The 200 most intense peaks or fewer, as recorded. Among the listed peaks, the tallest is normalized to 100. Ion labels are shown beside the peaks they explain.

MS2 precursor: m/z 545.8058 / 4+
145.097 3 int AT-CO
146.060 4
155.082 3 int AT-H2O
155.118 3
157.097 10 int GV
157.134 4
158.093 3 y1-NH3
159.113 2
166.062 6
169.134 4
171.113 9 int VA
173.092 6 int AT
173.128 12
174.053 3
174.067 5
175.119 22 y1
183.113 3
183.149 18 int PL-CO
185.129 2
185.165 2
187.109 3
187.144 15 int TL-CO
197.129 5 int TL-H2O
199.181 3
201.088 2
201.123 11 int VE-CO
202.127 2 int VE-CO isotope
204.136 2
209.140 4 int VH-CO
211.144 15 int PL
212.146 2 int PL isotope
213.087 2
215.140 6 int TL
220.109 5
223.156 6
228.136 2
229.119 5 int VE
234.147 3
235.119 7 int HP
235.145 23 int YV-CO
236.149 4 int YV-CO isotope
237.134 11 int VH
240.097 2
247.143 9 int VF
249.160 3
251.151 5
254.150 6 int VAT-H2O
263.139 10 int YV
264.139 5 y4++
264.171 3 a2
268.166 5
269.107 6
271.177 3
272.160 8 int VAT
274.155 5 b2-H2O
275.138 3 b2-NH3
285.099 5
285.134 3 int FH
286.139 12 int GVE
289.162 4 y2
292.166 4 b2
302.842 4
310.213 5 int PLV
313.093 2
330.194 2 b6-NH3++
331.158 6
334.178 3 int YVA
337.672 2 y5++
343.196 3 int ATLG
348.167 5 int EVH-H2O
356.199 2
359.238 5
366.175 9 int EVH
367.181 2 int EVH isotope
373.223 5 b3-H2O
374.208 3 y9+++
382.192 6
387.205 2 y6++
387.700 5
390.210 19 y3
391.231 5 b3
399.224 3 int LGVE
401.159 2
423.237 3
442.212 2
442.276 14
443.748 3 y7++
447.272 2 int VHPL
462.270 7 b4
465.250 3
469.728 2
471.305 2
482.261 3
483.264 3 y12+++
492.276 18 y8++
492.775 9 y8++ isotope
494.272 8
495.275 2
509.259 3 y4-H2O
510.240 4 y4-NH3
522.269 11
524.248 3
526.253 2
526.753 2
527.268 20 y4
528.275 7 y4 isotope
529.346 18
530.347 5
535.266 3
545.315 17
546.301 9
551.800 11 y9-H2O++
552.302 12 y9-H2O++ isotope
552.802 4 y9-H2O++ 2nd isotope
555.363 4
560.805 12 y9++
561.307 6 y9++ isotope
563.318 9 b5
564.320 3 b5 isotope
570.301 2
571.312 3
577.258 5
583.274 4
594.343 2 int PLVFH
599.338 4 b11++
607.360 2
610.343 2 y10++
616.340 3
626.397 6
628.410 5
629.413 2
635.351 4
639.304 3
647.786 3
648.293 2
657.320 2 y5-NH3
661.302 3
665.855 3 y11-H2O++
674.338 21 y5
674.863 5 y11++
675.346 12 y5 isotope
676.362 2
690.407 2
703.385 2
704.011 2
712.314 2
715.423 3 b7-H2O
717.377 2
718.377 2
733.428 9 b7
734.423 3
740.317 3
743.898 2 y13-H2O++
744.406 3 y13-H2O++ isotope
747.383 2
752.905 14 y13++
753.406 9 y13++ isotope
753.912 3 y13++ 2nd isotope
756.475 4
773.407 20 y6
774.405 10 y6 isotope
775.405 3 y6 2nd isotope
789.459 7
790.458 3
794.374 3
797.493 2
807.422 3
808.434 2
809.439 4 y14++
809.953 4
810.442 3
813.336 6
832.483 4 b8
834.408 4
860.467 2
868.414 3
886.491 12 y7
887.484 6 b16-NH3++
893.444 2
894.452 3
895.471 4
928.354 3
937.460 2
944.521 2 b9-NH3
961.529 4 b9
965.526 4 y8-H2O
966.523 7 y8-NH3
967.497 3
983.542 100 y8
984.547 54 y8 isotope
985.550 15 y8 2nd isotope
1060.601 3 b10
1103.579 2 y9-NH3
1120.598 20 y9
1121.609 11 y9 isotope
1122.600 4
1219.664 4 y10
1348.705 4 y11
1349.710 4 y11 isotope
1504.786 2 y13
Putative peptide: KYVATLGVEVHPLVFHTNR (confidence 0.99)
Modifications: none
Chemical formula: C101H158N28O26
Explained intensity: 68%
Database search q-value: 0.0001
Protein's organism: Homo sapiens
Measured neutral mass: 2179.194 Da
Order not fixed by the main ion series: K1-Y2

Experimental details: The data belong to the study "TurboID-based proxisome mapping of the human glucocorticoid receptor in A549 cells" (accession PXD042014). Derived from Homo sapiens. Proteolysis was carried out with trypsin. Peptides were fragmented with HCD and the spectra were recorded on Q Exactive HF.